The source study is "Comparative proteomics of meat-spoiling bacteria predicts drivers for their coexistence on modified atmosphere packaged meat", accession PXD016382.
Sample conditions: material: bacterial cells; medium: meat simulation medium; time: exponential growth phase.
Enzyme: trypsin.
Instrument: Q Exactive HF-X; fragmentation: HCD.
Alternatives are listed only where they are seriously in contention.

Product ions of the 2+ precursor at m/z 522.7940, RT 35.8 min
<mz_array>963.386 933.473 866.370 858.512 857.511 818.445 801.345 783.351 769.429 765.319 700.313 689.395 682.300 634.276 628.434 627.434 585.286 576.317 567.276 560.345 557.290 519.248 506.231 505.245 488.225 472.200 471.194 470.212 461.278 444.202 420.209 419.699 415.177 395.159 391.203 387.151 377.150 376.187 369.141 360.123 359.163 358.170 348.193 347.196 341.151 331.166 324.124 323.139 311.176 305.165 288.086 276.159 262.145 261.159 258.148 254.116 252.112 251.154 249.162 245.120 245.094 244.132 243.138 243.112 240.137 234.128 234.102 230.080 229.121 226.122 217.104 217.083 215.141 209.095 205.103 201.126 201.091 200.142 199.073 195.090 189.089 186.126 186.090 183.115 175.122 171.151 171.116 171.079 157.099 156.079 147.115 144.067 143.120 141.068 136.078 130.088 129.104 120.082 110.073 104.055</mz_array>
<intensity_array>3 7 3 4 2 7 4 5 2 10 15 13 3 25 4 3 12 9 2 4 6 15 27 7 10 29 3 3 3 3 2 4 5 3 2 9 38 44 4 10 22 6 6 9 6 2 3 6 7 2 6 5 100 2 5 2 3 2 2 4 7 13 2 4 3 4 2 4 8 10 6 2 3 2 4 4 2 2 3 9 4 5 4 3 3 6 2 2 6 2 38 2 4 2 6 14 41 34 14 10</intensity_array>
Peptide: ANGIEVISNK
Estimated confidence: fairly confident, 90%
Also possible: nothing close
Mods: none | Chemical formula: C44H77N13O16 | Cleavages seen: 8 of 9 | Neutral mass: 1043.573 Da | Order taken from the database: A1-N2
Fragment annotation:
- y1 +K, 147.12
- y2 +N, 261.16
- y3 +S, 348.19
- y4 +I, 461.28
- y5 +V, 560.35
- y6 +E, 689.40
- b2 +AN, 186.09
- b3 +G, 243.11
- y1-H2O, 129.10
- y1-NH3, 130.09
- y2-NH3, 244.13
- y3-NH3, 331.17
Likely co-fragmented peptide: HGGYGLDTMDGDAEK (3+, m/z 522.56): b2 195.09, b3 252.11, y2 276.16, y3 347.20, b4 415.18, b5 472.20, y5 519.25, b6 585.29, y6 634.28, b7 700.31, y7 765.32, y8 866.37